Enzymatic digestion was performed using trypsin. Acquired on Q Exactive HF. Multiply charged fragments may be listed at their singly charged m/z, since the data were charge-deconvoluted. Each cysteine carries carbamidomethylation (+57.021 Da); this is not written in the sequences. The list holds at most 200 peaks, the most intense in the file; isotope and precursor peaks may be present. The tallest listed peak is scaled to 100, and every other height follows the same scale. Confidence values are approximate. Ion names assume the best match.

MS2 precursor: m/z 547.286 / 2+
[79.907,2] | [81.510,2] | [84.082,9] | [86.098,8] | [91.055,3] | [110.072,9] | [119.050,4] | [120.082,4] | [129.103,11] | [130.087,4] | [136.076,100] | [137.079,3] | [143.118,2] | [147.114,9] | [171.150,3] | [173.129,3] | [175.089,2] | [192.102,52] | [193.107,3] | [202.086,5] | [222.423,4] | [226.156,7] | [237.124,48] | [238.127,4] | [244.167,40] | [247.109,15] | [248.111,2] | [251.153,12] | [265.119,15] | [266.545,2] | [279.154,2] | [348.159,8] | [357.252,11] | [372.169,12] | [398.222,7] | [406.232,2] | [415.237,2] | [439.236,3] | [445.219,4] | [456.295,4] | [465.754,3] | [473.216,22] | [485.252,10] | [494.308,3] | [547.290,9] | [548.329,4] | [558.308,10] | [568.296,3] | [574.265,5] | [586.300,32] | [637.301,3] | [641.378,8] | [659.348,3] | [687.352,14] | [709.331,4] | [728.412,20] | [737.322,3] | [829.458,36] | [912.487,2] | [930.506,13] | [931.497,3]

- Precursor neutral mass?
  In daltons, 1092.557, from (m/z − 1.00728) × 2.

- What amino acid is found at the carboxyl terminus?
  K, lysine.

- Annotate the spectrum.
  Imm-K-NH3 84.082, Imm-L/I 86.098, Imm-H 110.072, Imm-F 120.082, y1-H2O 129.103, y1-NH3 130.087, Imm-Y 136.076, Imm-Y iso1 137.079, y1 147.114, y2-H2O 226.156, a2 237.124, a2 iso1 238.127, y2 244.167, b2-H2O 247.109, b2-H2O iso1 248.111, internal-HL 251.153, b2 265.119, b3-H2O 348.159, y3 357.252, internal-SFH 372.169, internal-FHL 398.222, y7-H2O^2 406.232, y7^2 415.237, y8^2 465.754, internal-TSFH 473.216, internal-SFHL 485.252, y4 494.308, parent^2 547.290, y5 641.378, a6 709.331, y6 728.412, b6 737.322, y7 829.458, y8-H2O 912.487, y8 930.506

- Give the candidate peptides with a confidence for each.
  {"YTTSFHLPK": "confident"}